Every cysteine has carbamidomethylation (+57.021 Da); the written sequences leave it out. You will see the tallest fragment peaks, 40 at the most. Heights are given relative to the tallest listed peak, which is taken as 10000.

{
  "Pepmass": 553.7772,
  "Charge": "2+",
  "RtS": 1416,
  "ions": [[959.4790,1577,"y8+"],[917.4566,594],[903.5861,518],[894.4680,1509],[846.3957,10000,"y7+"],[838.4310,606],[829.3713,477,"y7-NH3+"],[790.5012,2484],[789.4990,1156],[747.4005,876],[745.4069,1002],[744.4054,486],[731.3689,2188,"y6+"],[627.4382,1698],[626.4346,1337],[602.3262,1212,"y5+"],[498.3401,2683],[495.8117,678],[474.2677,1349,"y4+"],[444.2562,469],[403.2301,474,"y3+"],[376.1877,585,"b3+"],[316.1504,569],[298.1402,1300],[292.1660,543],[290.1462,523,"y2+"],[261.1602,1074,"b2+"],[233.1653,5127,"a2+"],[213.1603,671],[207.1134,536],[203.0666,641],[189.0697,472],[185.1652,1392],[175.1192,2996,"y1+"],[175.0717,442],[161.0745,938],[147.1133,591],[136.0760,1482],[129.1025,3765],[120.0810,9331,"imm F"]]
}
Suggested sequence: FLDEQAIDR 0.99
Elemental formula: C48H75N13O17
Theoretical neutral mass: 1105.5404 Da
Precursor error: -0.5 ppm
Explained intensity: 56%
Bond coverage: 8 of 8
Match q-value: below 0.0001
Order not shown by the fragments: none
Likely interfering peptide: DSLYKPILR/2 at m/z 552.82, with 203.07 [b2+]; 316.15 [b3+]; 498.34 [y4+]; 626.43 [y5+]; 789.50 [y6+]

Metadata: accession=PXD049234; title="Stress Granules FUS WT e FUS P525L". The sample under study is from Homo sapiens. Recorded for this sample: material: stress granule immunoprecipitate; genotype: FUS P525L; treatment: anti-GFP pull-down (GFP-G3BP1); stress: sodium arsenite 0.5 mM. The digestion used trypsin. Acquisition: HCD on Orbitrap Exploris 480.